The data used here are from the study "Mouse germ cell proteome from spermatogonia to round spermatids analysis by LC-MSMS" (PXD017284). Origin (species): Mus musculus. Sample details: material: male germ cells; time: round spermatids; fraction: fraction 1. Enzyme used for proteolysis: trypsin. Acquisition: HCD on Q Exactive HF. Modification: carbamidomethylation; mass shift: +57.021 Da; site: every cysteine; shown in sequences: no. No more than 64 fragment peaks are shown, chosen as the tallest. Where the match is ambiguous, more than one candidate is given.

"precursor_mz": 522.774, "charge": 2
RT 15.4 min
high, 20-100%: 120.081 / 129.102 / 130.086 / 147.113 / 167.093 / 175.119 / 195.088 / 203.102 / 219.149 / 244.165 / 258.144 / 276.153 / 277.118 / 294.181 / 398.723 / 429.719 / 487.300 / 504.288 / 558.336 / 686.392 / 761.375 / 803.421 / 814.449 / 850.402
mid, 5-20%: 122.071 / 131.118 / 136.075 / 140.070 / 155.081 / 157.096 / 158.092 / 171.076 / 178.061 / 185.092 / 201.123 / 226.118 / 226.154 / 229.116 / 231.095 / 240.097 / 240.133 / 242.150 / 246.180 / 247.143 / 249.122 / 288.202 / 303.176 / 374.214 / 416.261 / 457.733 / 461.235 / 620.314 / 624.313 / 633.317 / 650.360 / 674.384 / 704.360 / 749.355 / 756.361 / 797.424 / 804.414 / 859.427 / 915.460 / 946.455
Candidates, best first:
#1 TEQQAALQR (very strong)
Modifications: none | Molecular formula: C42H73N15O16 | Calculated mass: 1043.5360 Da | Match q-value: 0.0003 | Protein match: Centrosomal protein of 164 kDa (Cep164, Q5DU05) | Location: 677-685 | Species: Mus musculus | Order not shown by the fragments: T1-E2
Explained peaks: y1-NH3 (158.092); y1 (175.119); a2 (203.102); b2 (231.095); y2 (303.176); y3 (416.261); y4 (487.300); y5 (558.336); y6 (686.392); y7-NH3 (797.424); y7 (814.449)
Apparently also in the isolation window: MGPGATAGGAEK [z=2] - y1 (147.113); y2 (276.153); y5 (461.235); y7 (633.317); y8 (704.360); y9 (761.375)